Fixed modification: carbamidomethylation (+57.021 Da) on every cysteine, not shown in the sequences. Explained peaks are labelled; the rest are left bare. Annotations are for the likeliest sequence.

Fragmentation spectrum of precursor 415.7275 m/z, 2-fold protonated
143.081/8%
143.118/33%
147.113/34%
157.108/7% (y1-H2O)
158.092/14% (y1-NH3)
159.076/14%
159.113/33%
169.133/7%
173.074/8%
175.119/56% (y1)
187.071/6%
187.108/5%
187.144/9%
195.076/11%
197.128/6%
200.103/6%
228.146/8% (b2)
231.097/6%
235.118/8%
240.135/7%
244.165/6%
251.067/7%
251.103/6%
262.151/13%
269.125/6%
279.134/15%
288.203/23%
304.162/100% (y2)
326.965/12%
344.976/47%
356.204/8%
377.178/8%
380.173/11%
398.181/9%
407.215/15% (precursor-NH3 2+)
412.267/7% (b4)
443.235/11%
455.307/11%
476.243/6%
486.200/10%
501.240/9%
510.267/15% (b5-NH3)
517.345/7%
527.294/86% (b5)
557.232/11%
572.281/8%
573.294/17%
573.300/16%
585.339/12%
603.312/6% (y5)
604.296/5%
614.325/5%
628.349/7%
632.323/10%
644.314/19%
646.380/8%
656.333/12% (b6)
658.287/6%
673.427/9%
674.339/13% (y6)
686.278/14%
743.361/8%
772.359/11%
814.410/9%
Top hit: RAALDER - 95%
Modified residues: none; Formula: C33H59N13O12; Error: -0.2 ppm; Share of listed intensity explained: 36%; Backbone bonds with an ion: 5 of 6; Measured neutral mass: 829.440 Da; Stretches of unproven order: A3-L4

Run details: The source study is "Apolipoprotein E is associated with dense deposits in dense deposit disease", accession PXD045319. The sample under study is from Homo sapiens. Conditions of this sample: material: laser-microdissected glomeruli (FFPE kidney biopsy); clinical group: C3 glomerulonephritis. The protease here was trypsin.